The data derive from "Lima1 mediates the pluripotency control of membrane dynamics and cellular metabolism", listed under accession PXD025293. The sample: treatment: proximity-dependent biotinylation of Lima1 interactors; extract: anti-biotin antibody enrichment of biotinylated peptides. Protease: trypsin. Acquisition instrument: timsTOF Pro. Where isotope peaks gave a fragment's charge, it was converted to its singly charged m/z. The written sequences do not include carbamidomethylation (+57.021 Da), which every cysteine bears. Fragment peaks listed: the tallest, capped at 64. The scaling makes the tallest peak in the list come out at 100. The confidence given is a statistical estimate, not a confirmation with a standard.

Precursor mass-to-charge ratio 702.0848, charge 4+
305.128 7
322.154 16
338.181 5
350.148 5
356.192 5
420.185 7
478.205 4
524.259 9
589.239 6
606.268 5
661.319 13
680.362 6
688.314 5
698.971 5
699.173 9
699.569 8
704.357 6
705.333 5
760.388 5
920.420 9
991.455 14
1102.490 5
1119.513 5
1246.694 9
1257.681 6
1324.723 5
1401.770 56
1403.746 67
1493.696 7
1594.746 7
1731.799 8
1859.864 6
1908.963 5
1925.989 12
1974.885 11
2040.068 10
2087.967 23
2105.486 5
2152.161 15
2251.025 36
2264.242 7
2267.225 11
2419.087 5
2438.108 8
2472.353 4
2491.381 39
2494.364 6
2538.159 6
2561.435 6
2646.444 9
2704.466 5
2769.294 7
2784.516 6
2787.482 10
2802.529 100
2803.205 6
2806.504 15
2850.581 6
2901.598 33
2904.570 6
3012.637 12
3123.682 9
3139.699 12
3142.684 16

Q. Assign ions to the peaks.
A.
338.181 → y2
524.259 → y3
661.319 → y4
760.388 → y5
920.420 → y6
991.455 → y7
1119.513 → y8
1493.696 → y12
1594.746 → y13
1731.799 → y14
1859.864 → y16
1974.885 → y17
2087.967 → y18
2251.025 → y19
2538.159 → y21
1102.490 → y8-NH3
688.314 → y11-NH3++
2419.087 → y20-H2O

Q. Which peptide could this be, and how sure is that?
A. GPLTWYLDGAHTTSSVQACVHWYR
Confidence: 99%